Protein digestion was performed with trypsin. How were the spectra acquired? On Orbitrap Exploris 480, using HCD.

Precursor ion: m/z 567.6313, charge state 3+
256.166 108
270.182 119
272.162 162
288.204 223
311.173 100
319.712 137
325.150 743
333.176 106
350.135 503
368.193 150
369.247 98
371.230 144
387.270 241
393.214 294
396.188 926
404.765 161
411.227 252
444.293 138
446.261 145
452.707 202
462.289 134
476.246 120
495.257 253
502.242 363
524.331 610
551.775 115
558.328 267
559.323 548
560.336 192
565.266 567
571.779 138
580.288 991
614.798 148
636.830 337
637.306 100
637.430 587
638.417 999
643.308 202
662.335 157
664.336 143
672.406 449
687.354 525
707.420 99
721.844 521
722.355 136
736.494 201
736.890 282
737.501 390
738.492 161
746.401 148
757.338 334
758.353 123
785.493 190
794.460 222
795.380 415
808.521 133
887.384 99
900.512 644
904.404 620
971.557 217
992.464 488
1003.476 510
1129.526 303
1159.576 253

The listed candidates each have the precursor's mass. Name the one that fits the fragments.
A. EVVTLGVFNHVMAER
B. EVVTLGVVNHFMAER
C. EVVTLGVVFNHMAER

Answer: C
The counts of b and y ions that match are 8 for A, 10 for B and 12 for C.

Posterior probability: 0.99
Peak identities: 256.17 int(GVV), 270.18 int(LGV), 272.16 int(TLG), 369.25 int(LGVV), 371.23 int(VTLG), 411.23 b4-H2O, 452.71 y7++, 502.24 y8++, 551.78 y9++, 571.78 y10-NH3++, 580.29 y10++, 636.83 y11++, 643.31 y5, 687.35 y12++, 736.89 y13++, 757.34 y6, 887.38 y7-NH3, 904.40 y7, 1003.48 y8, 1159.58 y10